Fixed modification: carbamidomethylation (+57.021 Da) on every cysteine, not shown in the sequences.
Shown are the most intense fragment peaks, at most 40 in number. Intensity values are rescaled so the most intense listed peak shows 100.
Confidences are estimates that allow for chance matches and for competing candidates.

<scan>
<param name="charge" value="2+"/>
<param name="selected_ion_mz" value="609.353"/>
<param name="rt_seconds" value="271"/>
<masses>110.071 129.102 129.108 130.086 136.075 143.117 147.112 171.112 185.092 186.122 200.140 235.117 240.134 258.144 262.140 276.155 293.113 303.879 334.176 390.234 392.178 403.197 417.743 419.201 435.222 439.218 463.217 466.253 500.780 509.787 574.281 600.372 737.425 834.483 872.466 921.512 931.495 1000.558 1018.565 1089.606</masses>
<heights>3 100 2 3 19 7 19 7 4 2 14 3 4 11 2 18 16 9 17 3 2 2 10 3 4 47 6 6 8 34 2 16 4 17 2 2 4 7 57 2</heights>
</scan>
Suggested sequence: AKPSPHPIKDK
Confidence: 99%
Mods: none; Chemical formula: C55H92N16O15; Calculated monoisotopic mass: 1216.6928 Da; Explained intensity: 61%; Bond coverage: 8 of 10; Protein: MYND-type zinc finger-containing chromatin reader ZMYND8 (ZMYND8, Q9ULU4); Protein's organism: Homo sapiens; Precursor neutral mass: 1216.691 Da
Interpreted peaks:
129.102  y1-H2O
1018.565  y9
509.787  y9 2+
147.112  y1
834.483  y7
600.372  y5
200.140  b2
417.743  y7 2+
500.780  y9-H2O 2+
1000.558  y9-H2O
737.425  y6
419.201  internal-PSPH
130.086  y1-NH3
390.234  y3
110.071  imm. H
921.512  y8
262.140  y2

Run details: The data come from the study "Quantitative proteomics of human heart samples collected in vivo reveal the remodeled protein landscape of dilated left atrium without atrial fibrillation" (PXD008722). Sample species: Homo sapiens. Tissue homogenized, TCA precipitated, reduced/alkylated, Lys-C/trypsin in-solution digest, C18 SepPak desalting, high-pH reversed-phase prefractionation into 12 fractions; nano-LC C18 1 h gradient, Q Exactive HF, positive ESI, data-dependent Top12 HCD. Experimental condition: material: right atrium biopsy; clinical group: mitral valve regurgitation; fraction: 4. Protease for the digest: trypsin. Dissociation method: HCD.